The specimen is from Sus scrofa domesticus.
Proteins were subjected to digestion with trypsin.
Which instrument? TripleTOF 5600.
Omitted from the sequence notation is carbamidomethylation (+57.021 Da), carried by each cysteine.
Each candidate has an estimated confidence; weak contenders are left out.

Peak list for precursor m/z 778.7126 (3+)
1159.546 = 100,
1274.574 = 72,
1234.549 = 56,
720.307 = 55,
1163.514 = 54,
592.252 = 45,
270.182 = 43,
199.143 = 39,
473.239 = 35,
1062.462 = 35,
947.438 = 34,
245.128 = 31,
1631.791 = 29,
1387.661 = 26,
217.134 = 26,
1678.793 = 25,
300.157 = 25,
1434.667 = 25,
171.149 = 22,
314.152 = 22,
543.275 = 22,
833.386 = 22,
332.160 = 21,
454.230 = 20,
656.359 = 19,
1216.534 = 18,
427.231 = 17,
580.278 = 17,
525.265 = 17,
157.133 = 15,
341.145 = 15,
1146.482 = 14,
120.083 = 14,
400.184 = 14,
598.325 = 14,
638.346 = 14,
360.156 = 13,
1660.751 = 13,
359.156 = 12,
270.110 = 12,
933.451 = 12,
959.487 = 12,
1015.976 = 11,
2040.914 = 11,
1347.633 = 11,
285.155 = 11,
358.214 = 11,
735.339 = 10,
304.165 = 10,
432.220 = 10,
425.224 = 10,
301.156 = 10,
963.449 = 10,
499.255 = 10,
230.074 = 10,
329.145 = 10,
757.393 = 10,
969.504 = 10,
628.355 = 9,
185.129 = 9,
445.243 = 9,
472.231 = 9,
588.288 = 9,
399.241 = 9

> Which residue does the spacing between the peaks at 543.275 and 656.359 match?
The spacing comes out at 113.084. That corresponds to leucine or isoleucine (L/I), residue mass 113.084.

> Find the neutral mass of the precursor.
Applying (m/z − 1.00728) × 3 yields 2333.116 Da.

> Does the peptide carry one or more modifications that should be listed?
Modifications to report: none.

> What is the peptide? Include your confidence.
ALDATALPFSIATDNLQCQER - probable

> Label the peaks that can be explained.
304.17: y2, 432.22: y3, 592.25: y4, 720.31: y5, 833.39: y6, 947.44: y7, 1062.46: y8, 1163.51: y9, 1234.55: y10, 1347.63: y11, 1434.67: y12, 1678.79: y14, 185.13: b2, 300.16: b3, 543.28: b6, 656.36: b7, 1146.48: y9-NH3, 1216.53: y10-H2O, 1660.75: y14-H2O, 454.23: b5-H2O, 525.27: b6-H2O, 638.35: b7-H2O, 969.50: b10-H2O, 157.13: a2, 217.13: internal PF-CO, 245.13: internal PF, 314.15: internal PFS-H2O, 332.16: internal PFS, 358.21: internal LPF, 359.16: internal DATA, 445.24: internal LPFS, 120.08: immonium F

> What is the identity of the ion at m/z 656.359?
Ion: b7. m/z: 656.359. Corresponds to the first 7 residues (ALDATAL), charge 1+.

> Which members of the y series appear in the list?
y2, y3, y4, y5, y6, y7, y8, y9, y10, y11, y12 and y14.

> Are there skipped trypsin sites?
No.

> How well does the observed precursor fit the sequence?
Since the calculated m/z is 778.7180, the error works out to -6.9 ppm.